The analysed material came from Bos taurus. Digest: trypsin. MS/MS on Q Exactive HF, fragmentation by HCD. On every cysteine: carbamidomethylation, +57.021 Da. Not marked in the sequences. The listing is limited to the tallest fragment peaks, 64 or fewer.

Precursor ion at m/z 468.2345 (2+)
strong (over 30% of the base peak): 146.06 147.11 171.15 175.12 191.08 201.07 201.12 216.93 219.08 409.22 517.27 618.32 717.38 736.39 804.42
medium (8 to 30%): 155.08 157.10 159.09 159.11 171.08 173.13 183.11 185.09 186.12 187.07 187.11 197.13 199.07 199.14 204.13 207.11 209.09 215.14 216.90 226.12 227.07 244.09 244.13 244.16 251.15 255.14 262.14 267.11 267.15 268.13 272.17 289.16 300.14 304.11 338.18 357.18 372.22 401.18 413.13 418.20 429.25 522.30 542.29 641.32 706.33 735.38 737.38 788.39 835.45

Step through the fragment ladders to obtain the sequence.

For precursor m/z 468.2345 and charge 2+: neutral mass 934.454 Da.

From a start of water plus a proton (19.018), the y ions read from the C-terminal end:
y1 175.12: +156.10 = R
y2 289.16: +114.04 = N
y3 418.20: +129.04 = E
y4 517.27: +99.07 = V
y5 618.32: +101.05 = T
y6 717.38: +99.06 = V
y7 804.42: +87.04 = S
MH+ - last y ion: 131.04 = M

The matching peptide is MSVTVENR; 934.454 Da is its calculated mass.

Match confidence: firm, 99%
Marked peaks: 175.12 y1+; 289.16 y2+; 418.20 y3+; 517.27 y4+; 618.32 y5+; 717.38 y6+; 804.42 y7+; 219.08 b2+; 201.07 b2-H2O+; 300.14 b3-H2O+; 191.08 a2+